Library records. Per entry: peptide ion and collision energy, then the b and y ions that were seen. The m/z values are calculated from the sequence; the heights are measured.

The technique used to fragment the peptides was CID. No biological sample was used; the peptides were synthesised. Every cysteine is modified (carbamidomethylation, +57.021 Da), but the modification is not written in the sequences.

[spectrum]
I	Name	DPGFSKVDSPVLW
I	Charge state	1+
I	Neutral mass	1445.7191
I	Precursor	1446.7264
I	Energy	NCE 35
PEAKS
moz=417.1768 height=2 annotation=b4
moz=417.2496 height=2 annotation=y3
moz=504.2089 height=6 annotation=b5
moz=514.3024 height=3 annotation=y4
moz=601.3344 height=5 annotation=y5
moz=632.3038 height=14 annotation=b6
moz=716.3614 height=1 annotation=y6
moz=731.3723 height=113 annotation=b7
moz=815.4298 height=3 annotation=y7
moz=846.3992 height=46 annotation=b8
moz=933.4312 height=73 annotation=b9
moz=943.5247 height=21 annotation=y8
moz=1030.4840 height=89 annotation=b10
moz=1030.5568 height=89 annotation=y9
moz=1129.5524 height=46 annotation=b11
moz=1177.6252 height=20 annotation=y10
moz=1234.6466 height=207 annotation=y11
moz=1242.6365 height=261 annotation=b12
moz=1331.6995 height=1000 annotation=y12

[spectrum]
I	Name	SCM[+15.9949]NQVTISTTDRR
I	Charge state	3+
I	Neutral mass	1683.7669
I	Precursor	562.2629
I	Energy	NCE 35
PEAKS
moz=166.1137 height=40 annotation=y2²⁺
moz=175.1190 height=34 annotation=y1
moz=248.0699 height=83 annotation=b2
moz=274.1510 height=11 annotation=y4²⁺
moz=324.6748 height=2 annotation=y5²⁺
moz=331.2201 height=36 annotation=y2
moz=368.1908 height=29 annotation=y6²⁺
moz=395.1053 height=8 annotation=b3
moz=446.2470 height=34 annotation=y3
moz=475.2567 height=123 annotation=y8²⁺
moz=509.1483 height=118 annotation=b4
moz=524.7909 height=97 annotation=y9²⁺
moz=547.2947 height=57 annotation=y4
moz=588.8202 height=64 annotation=y10²⁺
moz=637.2068 height=37 annotation=b5
moz=645.8417 height=224 annotation=y11²⁺
moz=719.3594 height=1000 annotation=y12²⁺
moz=735.3744 height=22 annotation=y6
moz=736.2753 height=16 annotation=b6
moz=755.8348 height=19 annotation=b13²⁺
moz=799.3747 height=21 annotation=y13²⁺
moz=837.3229 height=1 annotation=b7
moz=848.4584 height=15 annotation=y7
moz=949.5061 height=27 annotation=y8
moz=950.4070 height=14 annotation=b8
moz=1037.4391 height=5 annotation=b9
moz=1048.5746 height=2 annotation=y9
moz=1176.6332 height=1 annotation=y10
moz=1354.5614 height=14 annotation=b12

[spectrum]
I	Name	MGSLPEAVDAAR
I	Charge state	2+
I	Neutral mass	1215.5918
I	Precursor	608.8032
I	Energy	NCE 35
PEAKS
moz=175.1190 height=5 annotation=y1
moz=189.0692 height=8 annotation=b2
moz=246.1561 height=8 annotation=y2
moz=276.1013 height=105 annotation=b3
moz=317.1932 height=22 annotation=y3
moz=366.1878 height=2 annotation=y7²⁺
moz=389.1853 height=119 annotation=b4
moz=414.7141 height=131 annotation=y8²⁺
moz=432.2201 height=68 annotation=y4
moz=471.2562 height=48 annotation=y9²⁺
moz=486.2381 height=10 annotation=b5
moz=514.7722 height=8 annotation=y10²⁺
moz=531.2885 height=98 annotation=y5
moz=543.2829 height=13 annotation=y11²⁺
moz=602.3256 height=29 annotation=y6
moz=615.2807 height=4 annotation=b6
moz=686.3178 height=16 annotation=b7
moz=731.3682 height=28 annotation=y7
moz=785.3862 height=27 annotation=b8
moz=828.4210 height=1000 annotation=y8
moz=900.4131 height=17 annotation=b9
moz=941.5051 height=24 annotation=y9
moz=971.4503 height=6 annotation=b10
moz=1028.5371 height=20 annotation=y10
moz=1042.4874 height=9 annotation=b11
moz=1085.5586 height=21 annotation=y11

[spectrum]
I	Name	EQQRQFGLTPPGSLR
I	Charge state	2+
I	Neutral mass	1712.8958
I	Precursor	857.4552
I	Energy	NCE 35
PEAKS
moz=258.1085 height=7 annotation=b2
moz=288.2030 height=19 annotation=y2
moz=364.2085 height=4 annotation=y7²⁺
moz=375.2350 height=16 annotation=y3
moz=386.1670 height=8 annotation=b3
moz=432.2565 height=30 annotation=y4
moz=449.2613 height=3 annotation=y9²⁺
moz=494.2540 height=12 annotation=b8²⁺
moz=522.7955 height=7 annotation=y10²⁺
moz=529.3093 height=75 annotation=y5
moz=542.2681 height=89 annotation=b4
moz=544.7778 height=8 annotation=b9²⁺
moz=586.8248 height=5 annotation=y11²⁺
moz=593.3042 height=23 annotation=b10²⁺
moz=626.3621 height=886 annotation=y6
moz=641.8306 height=11 annotation=b11²⁺
moz=664.8753 height=61 annotation=y12²⁺
moz=670.3267 height=60 annotation=b5
moz=670.3413 height=60 annotation=b12²⁺
moz=727.4097 height=213 annotation=y7
moz=728.9046 height=124 annotation=y13²⁺
moz=770.3994 height=4 annotation=b14²⁺
moz=792.9339 height=1000 annotation=y14²⁺
moz=817.3951 height=88 annotation=b6
moz=840.4938 height=207 annotation=y8
moz=874.4166 height=58 annotation=b7
moz=897.5153 height=259 annotation=y9
moz=987.5007 height=150 annotation=b8
moz=1044.5836 height=487 annotation=y10
moz=1088.5483 height=479 annotation=b9
moz=1172.6422 height=226 annotation=y11
moz=1185.6011 height=14 annotation=b10
moz=1282.6538 height=9 annotation=b11
moz=1328.7433 height=17 annotation=y12
moz=1339.6753 height=29 annotation=b12
moz=1426.7074 height=29 annotation=b13
moz=1456.8019 height=2 annotation=y13
moz=1539.7914 height=118 annotation=b14

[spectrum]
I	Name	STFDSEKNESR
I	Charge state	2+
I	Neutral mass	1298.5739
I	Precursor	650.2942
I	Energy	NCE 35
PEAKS
moz=189.0870 height=30 annotation=b2
moz=262.1510 height=549 annotation=y2
moz=317.1694 height=22 annotation=y5²⁺
moz=336.1554 height=10 annotation=b3
moz=381.6907 height=2 annotation=y6²⁺
moz=391.1936 height=75 annotation=y3
moz=398.1796 height=2 annotation=b7²⁺
moz=425.2067 height=208 annotation=y7²⁺
moz=451.1823 height=101 annotation=b4
moz=455.2010 height=3 annotation=b8²⁺
moz=482.7202 height=154 annotation=y8²⁺
moz=505.2365 height=434 annotation=y4
moz=538.2144 height=39 annotation=b5
moz=556.2543 height=1000 annotation=y9²⁺
moz=563.2384 height=2 annotation=b10²⁺
moz=606.7782 height=183 annotation=y10²⁺
moz=633.3315 height=448 annotation=y5
moz=667.2570 height=37 annotation=b6
moz=762.3741 height=195 annotation=y6
moz=795.3519 height=26 annotation=b7
moz=849.4061 height=500 annotation=y7
moz=909.3948 height=43 annotation=b8
moz=964.4330 height=301 annotation=y8
moz=1038.4375 height=375 annotation=b9
moz=1111.5015 height=151 annotation=y9
moz=1125.4695 height=31 annotation=b10

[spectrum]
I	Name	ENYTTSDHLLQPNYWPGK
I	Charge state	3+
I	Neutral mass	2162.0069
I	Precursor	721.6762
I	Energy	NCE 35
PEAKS
moz=244.0928 height=18 annotation=b2
moz=244.1368 height=18 annotation=y4²⁺
moz=301.1870 height=150 annotation=y3
moz=325.6685 height=3 annotation=y5²⁺
moz=382.6899 height=4 annotation=y6²⁺
moz=407.1561 height=15 annotation=b3
moz=431.2163 height=713 annotation=y7²⁺
moz=487.2664 height=166 annotation=y4
moz=495.2456 height=90 annotation=y8²⁺
moz=508.2038 height=32 annotation=b4
moz=531.2303 height=8 annotation=b9²⁺
moz=551.7877 height=13 annotation=y9²⁺
moz=587.7724 height=69 annotation=b10²⁺
moz=608.3297 height=23 annotation=y10²⁺
moz=609.2515 height=8 annotation=b5
moz=650.3297 height=63 annotation=y5
moz=651.8017 height=301 annotation=b11²⁺
moz=676.8591 height=25 annotation=y11²⁺
moz=696.2835 height=10 annotation=b6
moz=700.3281 height=24 annotation=b12²⁺
moz=734.3726 height=28 annotation=y12²⁺
moz=757.3495 height=14 annotation=b13²⁺
moz=764.3726 height=42 annotation=y6
moz=777.8886 height=193 annotation=y13²⁺
moz=811.3104 height=4 annotation=b7
moz=828.4125 height=257 annotation=y14²⁺
moz=838.8812 height=40 annotation=b14²⁺
moz=861.4254 height=1000 annotation=y7
moz=878.9363 height=325 annotation=y15²⁺
moz=931.9208 height=68 annotation=b15²⁺
moz=948.3694 height=5 annotation=b8
moz=960.4680 height=264 annotation=y16²⁺
moz=980.4472 height=6 annotation=b16²⁺
moz=989.4839 height=118 annotation=y8
moz=1017.4894 height=16 annotation=y17²⁺
moz=1061.4534 height=9 annotation=b9
moz=1102.5680 height=10 annotation=y9
moz=1174.5375 height=49 annotation=b10
moz=1215.6521 height=7 annotation=y10
moz=1302.5961 height=68 annotation=b11
moz=1862.8344 height=2 annotation=b15

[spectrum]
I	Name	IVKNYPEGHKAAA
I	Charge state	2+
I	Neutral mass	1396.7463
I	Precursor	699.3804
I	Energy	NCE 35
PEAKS
moz=213.1598 height=11 annotation=b2
moz=341.2547 height=10 annotation=b3
moz=342.1772 height=14 annotation=y7²⁺
moz=360.2242 height=49 annotation=y4
moz=455.2976 height=185 annotation=b4
moz=497.2831 height=29 annotation=y5
moz=519.7720 height=29 annotation=b9²⁺
moz=529.2567 height=108 annotation=y10²⁺
moz=554.3045 height=86 annotation=y6
moz=583.8195 height=142 annotation=b10²⁺
moz=593.3042 height=592 annotation=y11²⁺
moz=618.3610 height=332 annotation=b5
moz=619.3380 height=401 annotation=b11²⁺
moz=642.8384 height=161 annotation=y12²⁺
moz=654.8566 height=1000 annotation=b12²⁺
moz=683.3471 height=51 annotation=y7
moz=780.3999 height=723 annotation=y8
moz=844.4564 height=38 annotation=b7
moz=901.4778 height=48 annotation=b8
moz=943.4632 height=285 annotation=y9
moz=1038.5367 height=108 annotation=b9
moz=1057.5061 height=318 annotation=y10
moz=1185.6011 height=42 annotation=y11

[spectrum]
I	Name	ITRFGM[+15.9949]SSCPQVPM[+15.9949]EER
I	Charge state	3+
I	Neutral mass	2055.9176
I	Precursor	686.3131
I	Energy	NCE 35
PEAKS
moz=215.1390 height=4 annotation=b2
moz=217.1057 height=2 annotation=y3²⁺
moz=288.1686 height=5 annotation=b5²⁺
moz=304.1616 height=30 annotation=y2
moz=339.1498 height=115 annotation=y5²⁺
moz=371.2401 height=21 annotation=b3
moz=388.6840 height=22 annotation=y6²⁺
moz=405.2024 height=3 annotation=b7²⁺
moz=433.2041 height=13 annotation=y3
moz=448.7184 height=29 annotation=b8²⁺
moz=452.7133 height=10 annotation=y7²⁺
moz=501.2397 height=525 annotation=y8²⁺
moz=518.3085 height=19 annotation=b4
moz=528.7337 height=128 annotation=b9²⁺
moz=575.3300 height=28 annotation=b5
moz=577.2601 height=33 annotation=b10²⁺
moz=580.2396 height=26 annotation=y4
moz=581.2550 height=123 annotation=y9²⁺
moz=624.7710 height=45 annotation=y10²⁺
moz=641.2894 height=185 annotation=b11²⁺
moz=668.2870 height=276 annotation=y11²⁺
moz=677.2923 height=1000 annotation=y5
moz=722.3654 height=36 annotation=b6
moz=739.3500 height=7 annotation=b13²⁺
moz=741.8047 height=9 annotation=y12²⁺
moz=770.3154 height=11 annotation=y13²⁺
moz=776.3607 height=143 annotation=y6
moz=809.3975 height=36 annotation=b7
moz=812.8677 height=13 annotation=b14²⁺
moz=843.8497 height=20 annotation=y14²⁺
moz=877.3890 height=36 annotation=b15²⁺
moz=896.4294 height=68 annotation=b8
moz=904.4193 height=32 annotation=y7
moz=921.9002 height=29 annotation=y15²⁺
moz=941.9102 height=19 annotation=b16²⁺
moz=972.4241 height=13 annotation=y16²⁺
moz=1001.4720 height=308 annotation=y8
moz=1056.4601 height=245 annotation=b9
moz=1153.5128 height=1 annotation=b10
moz=1161.5027 height=13 annotation=y9
moz=1248.5348 height=1 annotation=y10
moz=1281.5714 height=11 annotation=b11
moz=1335.5668 height=1 annotation=y11
moz=1380.6399 height=47 annotation=b12

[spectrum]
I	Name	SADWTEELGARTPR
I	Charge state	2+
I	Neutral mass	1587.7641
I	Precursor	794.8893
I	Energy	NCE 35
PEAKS
moz=272.1717 height=18 annotation=y2
moz=274.1034 height=10 annotation=b3
moz=373.2194 height=25 annotation=y3
moz=385.7352 height=36 annotation=y7²⁺
moz=450.2565 height=71 annotation=y8²⁺
moz=460.1827 height=7 annotation=b4
moz=514.7778 height=11 annotation=y9²⁺
moz=529.3205 height=5 annotation=y4
moz=561.2303 height=10 annotation=b5
moz=565.3016 height=15 annotation=y10²⁺
moz=600.3576 height=7 annotation=y5
moz=608.7833 height=5 annotation=b11²⁺
moz=657.3791 height=20 annotation=y6
moz=658.3413 height=1000 annotation=y11²⁺
moz=659.3071 height=60 annotation=b12²⁺
moz=690.2729 height=11 annotation=b6
moz=707.8335 height=20 annotation=b13²⁺
moz=715.8548 height=58 annotation=y12²⁺
moz=751.3734 height=16 annotation=y13²⁺
moz=770.4631 height=57 annotation=y7
moz=819.3156 height=7 annotation=b7
moz=899.5057 height=15 annotation=y8
moz=932.3996 height=9 annotation=b8
moz=989.4211 height=5 annotation=b9
moz=1028.5483 height=4 annotation=y9
moz=1060.4581 height=4 annotation=b10
moz=1129.5961 height=5 annotation=y10
moz=1216.5593 height=34 annotation=b11
moz=1317.6069 height=28 annotation=b12
moz=1414.6598 height=9 annotation=b13
moz=1501.7394 height=1 annotation=y13

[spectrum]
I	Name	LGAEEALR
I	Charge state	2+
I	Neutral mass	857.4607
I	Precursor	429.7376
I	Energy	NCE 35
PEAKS
moz=171.1128 height=484 annotation=b2
moz=175.1190 height=153 annotation=y1
moz=242.1499 height=248 annotation=b3
moz=288.2030 height=199 annotation=y2
moz=309.1663 height=30 annotation=y5²⁺
moz=344.6848 height=320 annotation=y6²⁺
moz=359.2401 height=461 annotation=y3
moz=371.1925 height=272 annotation=b4
moz=373.1956 height=43 annotation=y7²⁺
moz=488.2827 height=956 annotation=y4
moz=500.2351 height=104 annotation=b5
moz=571.2722 height=72 annotation=b6
moz=617.3253 height=730 annotation=y5
moz=684.3563 height=96 annotation=b7
moz=688.3624 height=983 annotation=y6
moz=745.3839 height=1000 annotation=y7

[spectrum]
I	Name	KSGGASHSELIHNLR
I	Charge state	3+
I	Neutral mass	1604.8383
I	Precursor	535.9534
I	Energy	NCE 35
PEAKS
moz=175.1190 height=31 annotation=y1
moz=201.1108 height=6 annotation=b5²⁺
moz=216.1343 height=17 annotation=b2
moz=270.1561 height=27 annotation=y4²⁺
moz=273.1557 height=4 annotation=b3
moz=288.2030 height=18 annotation=y2
moz=313.1562 height=42 annotation=b7²⁺
moz=326.6981 height=22 annotation=y5²⁺
moz=330.1772 height=9 annotation=b4
moz=356.6723 height=46 annotation=b8²⁺
moz=383.2401 height=21 annotation=y6²⁺
moz=421.1936 height=49 annotation=b9²⁺
moz=477.7356 height=80 annotation=b10²⁺
moz=488.2463 height=34 annotation=b6
moz=491.2774 height=79 annotation=y8²⁺
moz=539.3049 height=24 annotation=y4
moz=602.8071 height=23 annotation=b12²⁺
moz=603.3229 height=56 annotation=y10²⁺
moz=625.3052 height=37 annotation=b7
moz=638.8415 height=26 annotation=y11²⁺
moz=652.3889 height=97 annotation=y5
moz=659.8286 height=22 annotation=b13²⁺
moz=667.3522 height=23 annotation=y12²⁺
moz=695.8629 height=210 annotation=y13²⁺
moz=712.3373 height=12 annotation=b8
moz=716.3706 height=46 annotation=b14²⁺
moz=739.3790 height=1000 annotation=y14²⁺
moz=765.4730 height=45 annotation=y6
moz=841.3799 height=26 annotation=b9
moz=894.5156 height=25 annotation=y7
moz=954.4639 height=5 annotation=b10
moz=981.5476 height=25 annotation=y8
moz=1067.5480 height=12 annotation=b11
moz=1118.6066 height=1 annotation=y9
moz=1276.6757 height=1 annotation=y11

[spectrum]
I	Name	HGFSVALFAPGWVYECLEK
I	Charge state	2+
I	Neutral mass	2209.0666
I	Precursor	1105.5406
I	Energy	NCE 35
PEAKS
moz=342.1561 height=53 annotation=b3
moz=389.2395 height=54 annotation=y3
moz=429.1881 height=15 annotation=b4
moz=514.2716 height=9 annotation=b10²⁺
moz=528.2565 height=50 annotation=b5
moz=549.2701 height=48 annotation=y4
moz=592.2762 height=4 annotation=y9²⁺
moz=599.2936 height=775 annotation=b6
moz=676.3212 height=29 annotation=y11²⁺
moz=678.3127 height=36 annotation=y5
moz=685.3562 height=40 annotation=b13²⁺
moz=712.3777 height=145 annotation=b7
moz=806.3974 height=10 annotation=y13²⁺
moz=831.4092 height=77 annotation=b15²⁺
moz=841.3760 height=232 annotation=y6
moz=859.4461 height=294 annotation=b8
moz=891.4502 height=36 annotation=y15²⁺
moz=911.4245 height=24 annotation=b16²⁺
moz=930.4832 height=631 annotation=b9
moz=934.9662 height=26 annotation=y16²⁺
moz=940.4445 height=122 annotation=y7
moz=1008.5004 height=24 annotation=y17²⁺
moz=1027.5360 height=34 annotation=b10
moz=1032.4878 height=46 annotation=b18²⁺
moz=1084.5575 height=76 annotation=b11
moz=1126.5238 height=25 annotation=y8
moz=1183.5452 height=62 annotation=y9
moz=1270.6367 height=134 annotation=b12
moz=1280.5980 height=1000 annotation=y10
moz=1351.6351 height=509 annotation=y11
moz=1369.7052 height=67 annotation=b13
moz=1498.7035 height=400 annotation=y12
moz=1532.7686 height=41 annotation=b14
moz=1611.7876 height=298 annotation=y13
moz=1661.8110 height=55 annotation=b15
moz=1682.8247 height=155 annotation=y14
moz=1781.8931 height=23 annotation=y15
moz=1821.8418 height=10 annotation=b16
moz=1868.9252 height=640 annotation=y16
moz=1934.9258 height=15 annotation=b17

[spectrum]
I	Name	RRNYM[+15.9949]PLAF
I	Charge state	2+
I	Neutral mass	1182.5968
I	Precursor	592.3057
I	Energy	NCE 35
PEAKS
moz=166.0863 height=9 annotation=y1
moz=237.1234 height=49 annotation=y2
moz=313.2095 height=76 annotation=b2
moz=350.2074 height=6 annotation=y3
moz=369.1792 height=33 annotation=b5²⁺
moz=417.7056 height=16 annotation=b6²⁺
moz=427.2524 height=1000 annotation=b3
moz=447.2602 height=157 annotation=y4
moz=474.2476 height=152 annotation=b7²⁺
moz=509.7662 height=694 annotation=b8²⁺
moz=514.2551 height=20 annotation=y8²⁺
moz=737.3511 height=48 annotation=b5
moz=757.3589 height=39 annotation=y6
moz=834.4039 height=4 annotation=b6
moz=871.4019 height=40 annotation=y7
moz=947.4880 height=1 annotation=b7
moz=1018.5251 height=29 annotation=b8
moz=1027.5029 height=19 annotation=y8

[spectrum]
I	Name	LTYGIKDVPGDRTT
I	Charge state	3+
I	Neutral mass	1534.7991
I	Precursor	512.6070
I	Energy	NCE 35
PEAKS
moz=189.1108 height=1 annotation=y3²⁺
moz=215.1390 height=94 annotation=b2
moz=221.1132 height=3 annotation=y2
moz=275.1350 height=1 annotation=y5²⁺
moz=323.6614 height=1000 annotation=y6²⁺
moz=338.7050 height=4 annotation=b6²⁺
moz=373.1956 height=14 annotation=y7²⁺
moz=377.2143 height=9 annotation=y3
moz=378.2024 height=7 annotation=b3
moz=396.2185 height=40 annotation=b7²⁺
moz=435.2238 height=21 annotation=b4
moz=445.7527 height=213 annotation=b8²⁺
moz=492.2412 height=48 annotation=y4
moz=494.2791 height=262 annotation=b9²⁺
moz=494.7565 height=262 annotation=y9²⁺
moz=522.7899 height=3 annotation=b10²⁺
moz=548.3079 height=37 annotation=b5
moz=549.2627 height=181 annotation=y5
moz=551.2986 height=49 annotation=y10²⁺
moz=579.8093 height=113 annotation=y11²⁺
moz=580.3033 height=85 annotation=b11²⁺
moz=646.3155 height=474 annotation=y6
moz=658.3539 height=13 annotation=b12²⁺
moz=661.3409 height=635 annotation=y12²⁺
moz=676.4028 height=23 annotation=b6
moz=708.8777 height=57 annotation=b13²⁺
moz=711.8648 height=113 annotation=y13²⁺
moz=745.3839 height=7 annotation=y7
moz=791.4298 height=75 annotation=b7
moz=860.4108 height=3 annotation=y8
moz=890.4982 height=304 annotation=b8
moz=988.5058 height=1 annotation=y9
moz=1159.5994 height=1 annotation=b11